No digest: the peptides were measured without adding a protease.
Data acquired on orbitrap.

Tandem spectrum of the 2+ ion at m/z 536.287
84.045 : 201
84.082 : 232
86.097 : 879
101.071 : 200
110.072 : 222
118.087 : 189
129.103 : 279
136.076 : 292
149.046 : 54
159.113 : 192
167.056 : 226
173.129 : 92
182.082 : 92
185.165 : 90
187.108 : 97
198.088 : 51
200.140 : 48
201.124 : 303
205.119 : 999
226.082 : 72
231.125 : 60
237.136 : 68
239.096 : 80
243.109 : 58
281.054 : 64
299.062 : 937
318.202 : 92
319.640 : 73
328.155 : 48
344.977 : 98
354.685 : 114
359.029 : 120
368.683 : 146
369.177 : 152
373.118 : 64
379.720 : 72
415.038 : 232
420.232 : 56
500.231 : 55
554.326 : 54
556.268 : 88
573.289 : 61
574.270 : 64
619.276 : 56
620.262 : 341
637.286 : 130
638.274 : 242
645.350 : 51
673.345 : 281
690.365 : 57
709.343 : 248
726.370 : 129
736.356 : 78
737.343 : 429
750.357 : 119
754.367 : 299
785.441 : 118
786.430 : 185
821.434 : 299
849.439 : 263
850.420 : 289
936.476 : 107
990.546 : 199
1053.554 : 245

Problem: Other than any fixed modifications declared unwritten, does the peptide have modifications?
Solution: Yes. Modification list: oxidation on M3.

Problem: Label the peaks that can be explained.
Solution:
84.045 Q-NH3 immonium
84.082 K-NH3 immonium
86.097 L/I immonium
101.071 a1
110.072 H immonium
118.087 y1
173.129 IS-CO internal
187.108 y2-H2O
201.124 IS internal
205.119 y2
226.082 b2-NH3
237.136 HV internal
243.109 b2
318.202 y3
319.640 b5-NH3++
328.155 b5++
368.683 b6-H2O++
369.177 b6-NH3++
373.118 b3-NH3
500.231 b4-H2O
554.326 y5
637.286 b5-H2O
638.274 b5-NH3
690.365 b6-CH4SO
726.370 a6
736.356 b6-H2O
737.343 b6-NH3
754.367 b6
849.439 b7-H2O
850.420 b7-NH3
936.476 b8-H2O

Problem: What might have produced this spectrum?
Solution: QNM[+15.9949]KHVISV (prob. 0.99)

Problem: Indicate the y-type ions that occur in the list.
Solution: y1, y2, y3 and y5.

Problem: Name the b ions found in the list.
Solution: b2, b5 and b6.

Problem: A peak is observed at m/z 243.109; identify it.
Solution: m/z: 243.109 | Ion: b2 | Description: the first 2 residues (QN), charge 1+

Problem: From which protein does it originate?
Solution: snRNA-activating protein complex subunit 1 (SNAPC1, Q16533), residues 188 to 196.